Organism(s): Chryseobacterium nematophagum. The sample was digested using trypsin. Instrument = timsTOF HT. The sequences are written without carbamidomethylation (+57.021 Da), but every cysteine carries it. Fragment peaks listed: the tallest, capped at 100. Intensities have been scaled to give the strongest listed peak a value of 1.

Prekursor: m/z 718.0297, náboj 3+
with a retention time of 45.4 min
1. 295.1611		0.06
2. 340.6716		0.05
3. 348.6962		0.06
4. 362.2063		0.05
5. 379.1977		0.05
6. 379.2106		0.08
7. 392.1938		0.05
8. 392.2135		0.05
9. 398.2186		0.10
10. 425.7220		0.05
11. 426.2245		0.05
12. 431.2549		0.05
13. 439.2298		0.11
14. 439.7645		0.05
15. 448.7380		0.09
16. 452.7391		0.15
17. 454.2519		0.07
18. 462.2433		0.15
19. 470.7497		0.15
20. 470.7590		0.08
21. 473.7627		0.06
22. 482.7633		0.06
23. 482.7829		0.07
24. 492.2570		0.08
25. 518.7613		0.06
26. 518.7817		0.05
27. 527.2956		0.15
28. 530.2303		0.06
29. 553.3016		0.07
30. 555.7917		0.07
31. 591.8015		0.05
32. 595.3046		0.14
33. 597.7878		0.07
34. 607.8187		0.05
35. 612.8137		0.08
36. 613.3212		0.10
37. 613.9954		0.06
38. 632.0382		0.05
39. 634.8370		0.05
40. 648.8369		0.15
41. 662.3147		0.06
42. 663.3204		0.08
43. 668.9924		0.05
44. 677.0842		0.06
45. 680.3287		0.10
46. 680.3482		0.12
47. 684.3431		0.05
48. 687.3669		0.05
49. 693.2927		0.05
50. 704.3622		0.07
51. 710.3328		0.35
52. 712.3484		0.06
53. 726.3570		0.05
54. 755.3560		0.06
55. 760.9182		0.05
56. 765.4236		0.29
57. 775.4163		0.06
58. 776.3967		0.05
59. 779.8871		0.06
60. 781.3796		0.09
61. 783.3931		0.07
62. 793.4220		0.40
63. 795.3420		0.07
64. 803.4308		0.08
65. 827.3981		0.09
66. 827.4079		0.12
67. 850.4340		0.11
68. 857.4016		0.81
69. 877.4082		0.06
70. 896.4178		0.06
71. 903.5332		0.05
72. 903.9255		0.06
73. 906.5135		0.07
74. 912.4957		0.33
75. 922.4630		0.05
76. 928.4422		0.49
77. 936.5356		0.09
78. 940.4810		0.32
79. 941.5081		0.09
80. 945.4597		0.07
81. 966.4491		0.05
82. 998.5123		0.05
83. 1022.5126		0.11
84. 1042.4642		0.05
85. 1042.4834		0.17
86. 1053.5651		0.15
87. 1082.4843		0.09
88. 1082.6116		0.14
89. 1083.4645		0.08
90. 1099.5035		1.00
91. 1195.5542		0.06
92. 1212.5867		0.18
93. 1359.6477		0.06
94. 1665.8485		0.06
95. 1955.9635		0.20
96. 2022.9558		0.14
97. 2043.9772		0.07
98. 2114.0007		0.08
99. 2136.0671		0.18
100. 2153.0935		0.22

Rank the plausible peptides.
1. HKPESTLFLGNAFDTEFAK (99%)

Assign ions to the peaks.
595.3046 y5, 710.3328 y6, 857.4016 y7, 928.4422 y8, 1042.4834 y9, 1099.5035 y10, 1212.5867 y11, 1359.6477 y12, 492.2570 b4, 680.3287 b6, 340.6716 b6++, 793.4220 b7, 940.4810 b8, 470.7497 b8++, 1053.5651 b9, 527.2956 b9++, 555.7917 b10++, 612.8137 b11++, 1082.4843 y10-NH3, 1195.5542 y11-NH3, 597.7878 y11-H2O++, 662.3147 b6-H2O, 663.3204 b6-NH3, 775.4163 b7-H2O, 776.3967 b7-NH3, 922.4630 b8-H2O, 462.2433 b8-NH3++, 518.7817 b9-NH3++, 765.4236 a7, 912.4957 a8, 712.3484 parent-NH3+++, 362.2063 TLF internal, 613.3212 b11++ M+1

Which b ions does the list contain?
b4, b6, b7, b8, b9, b10 and b11.

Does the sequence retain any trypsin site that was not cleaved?
Count: 0.

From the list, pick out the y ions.
y5, y6, y7, y8, y9, y10, y11 and y12.

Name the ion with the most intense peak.
The signal at m/z 1099.5035 is annotated y10: the last 10 residues (GNAFDTEFAK), charge 1+.